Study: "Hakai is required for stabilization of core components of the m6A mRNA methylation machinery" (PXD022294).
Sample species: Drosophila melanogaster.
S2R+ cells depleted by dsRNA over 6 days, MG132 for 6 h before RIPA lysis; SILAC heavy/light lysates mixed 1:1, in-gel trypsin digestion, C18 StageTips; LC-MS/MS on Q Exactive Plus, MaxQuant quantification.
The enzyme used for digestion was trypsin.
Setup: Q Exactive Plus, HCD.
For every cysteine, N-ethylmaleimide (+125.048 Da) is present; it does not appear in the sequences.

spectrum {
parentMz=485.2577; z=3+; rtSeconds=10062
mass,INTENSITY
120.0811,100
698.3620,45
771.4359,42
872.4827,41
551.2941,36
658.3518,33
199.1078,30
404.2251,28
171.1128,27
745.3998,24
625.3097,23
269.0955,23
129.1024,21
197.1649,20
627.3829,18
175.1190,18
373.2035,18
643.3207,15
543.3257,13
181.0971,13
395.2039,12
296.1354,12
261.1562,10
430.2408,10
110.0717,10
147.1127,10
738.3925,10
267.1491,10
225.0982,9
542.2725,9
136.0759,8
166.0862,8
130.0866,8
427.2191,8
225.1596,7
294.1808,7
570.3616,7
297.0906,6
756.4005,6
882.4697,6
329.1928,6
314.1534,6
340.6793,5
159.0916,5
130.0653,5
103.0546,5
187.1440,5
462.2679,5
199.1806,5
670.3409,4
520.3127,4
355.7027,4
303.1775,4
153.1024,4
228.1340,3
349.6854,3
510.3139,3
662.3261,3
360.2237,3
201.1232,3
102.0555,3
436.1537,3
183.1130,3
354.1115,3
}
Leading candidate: SHAVFTIFFTQR, probability 99%
Modified residues: none
Error: -0.1 ppm
Matched intensity: 43%
Protein match: Kinesin-like protein unc-104 (unc-104, A1ZAJ2)
Order taken from the database: S1-H2
Peak labels:
  120.0811 F immonium
  698.3620 y(5)+
  551.2941 y(4)+
  404.2251 y(3)+
  171.1128 int(AV)
  625.3097 b(6)-H2O+
  175.1190 y(1)+
  643.3207 b(6)+
  395.2039 b(4)+
  296.1354 b(3)+
  110.0717 H immonium
  738.3925 b(7)-H2O+
  225.0982 b(2)+
  542.2725 b(5)+
  756.4005 b(7)+
  340.6793 y(5)-H2O++
  303.1775 y(2)+
  349.6854 y(5)++